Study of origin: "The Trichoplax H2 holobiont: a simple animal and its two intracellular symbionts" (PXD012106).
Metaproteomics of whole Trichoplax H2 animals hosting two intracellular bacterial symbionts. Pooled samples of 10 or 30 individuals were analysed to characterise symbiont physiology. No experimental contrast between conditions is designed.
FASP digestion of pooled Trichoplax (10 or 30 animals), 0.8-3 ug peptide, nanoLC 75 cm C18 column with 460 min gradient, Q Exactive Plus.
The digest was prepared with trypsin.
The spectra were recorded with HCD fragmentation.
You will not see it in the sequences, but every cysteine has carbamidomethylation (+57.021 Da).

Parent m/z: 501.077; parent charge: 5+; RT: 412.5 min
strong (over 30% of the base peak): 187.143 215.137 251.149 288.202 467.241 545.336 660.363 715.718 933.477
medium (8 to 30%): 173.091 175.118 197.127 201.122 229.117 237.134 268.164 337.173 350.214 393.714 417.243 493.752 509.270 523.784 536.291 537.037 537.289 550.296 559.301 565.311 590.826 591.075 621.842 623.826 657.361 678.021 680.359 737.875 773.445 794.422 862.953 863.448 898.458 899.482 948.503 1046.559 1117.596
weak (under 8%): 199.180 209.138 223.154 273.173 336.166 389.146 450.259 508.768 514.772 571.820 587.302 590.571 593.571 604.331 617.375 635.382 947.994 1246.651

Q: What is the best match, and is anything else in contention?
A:
* AATILHVAHLDIEAICLDKELR (prob. 99%)

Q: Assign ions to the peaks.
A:
173.091	int(AT)
175.118	y1
187.143	int(TI-CO)
197.127	int(TI-H2O)
201.122	int(LD-CO)
209.138	int(HV-CO)
215.137	int(TI)
223.154	int(LH-CO)
229.117	int(LD)
237.134	int(HV)
251.149	int(LH)
273.173	y4 2+
288.202	y2
350.214	int(LHV)
389.146	int(CLD)
417.243	y3
467.241	y7 2+
514.772	y8-H2O 2+
523.784	y8 2+
545.336	y4
550.296	y9-H2O 2+
559.301	y9 2+
571.820	b11 2+
623.826	y10 2+
660.363	y5
678.021	y17 3+
680.359	y11 2+
715.718	y18 3+
737.875	y12 2+
773.445	y6
794.422	y13 2+
862.953	y14 2+
863.448	y14 2+ M+1
898.458	y15 2+
933.477	y7
947.994	y16 2+
948.503	y16 2+ M+1
1046.559	y8
1117.596	y9
1246.651	y10

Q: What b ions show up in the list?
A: b11.

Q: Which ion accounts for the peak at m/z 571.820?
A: It is b11 2+ at m/z 571.820: the first 11 residues (AATILHVAHLD), charge 2+.